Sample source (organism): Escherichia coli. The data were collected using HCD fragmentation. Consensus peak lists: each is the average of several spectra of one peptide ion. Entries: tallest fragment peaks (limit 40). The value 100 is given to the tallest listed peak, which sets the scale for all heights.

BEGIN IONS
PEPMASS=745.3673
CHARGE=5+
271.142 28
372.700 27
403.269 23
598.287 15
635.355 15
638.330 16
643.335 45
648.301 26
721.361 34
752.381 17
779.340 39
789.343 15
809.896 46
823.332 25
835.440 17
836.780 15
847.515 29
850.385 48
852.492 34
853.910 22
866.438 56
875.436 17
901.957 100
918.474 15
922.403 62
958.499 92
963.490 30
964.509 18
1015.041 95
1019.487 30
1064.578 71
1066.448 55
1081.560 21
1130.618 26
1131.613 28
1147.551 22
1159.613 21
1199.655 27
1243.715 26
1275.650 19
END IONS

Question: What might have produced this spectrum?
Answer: DKPSYGMATDMQGNVVLLALDEVKQGSMPEDQKK
How sure: 0.99

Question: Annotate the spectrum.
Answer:
271.142,int. GNV
372.700,y6++
403.269,y3+
598.287,int. PEDQK
638.330,y11++
648.301,b6+
752.381,y13++
779.340,b7+
789.343,b15-H2O++
809.896,y14++
850.385,b8+
866.438,y15++
875.436,y7+
901.957,y16++
958.499,y17++
1015.041,y18++
1019.487,y9+
1064.578,y19++
1066.448,b10+
1147.551,y10+
1199.655,y22++
1275.650,y11+

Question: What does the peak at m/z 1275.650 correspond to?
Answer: That's y11+ at m/z 1275.650, in other words the last 11 residues (KQGSMPEDQKK), charge 1+.

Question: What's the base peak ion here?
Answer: The ion y16++ gives the peak at m/z 901.957; it corresponds to the last 16 residues (ALDEVKQGSMPEDQKK), charge 2+.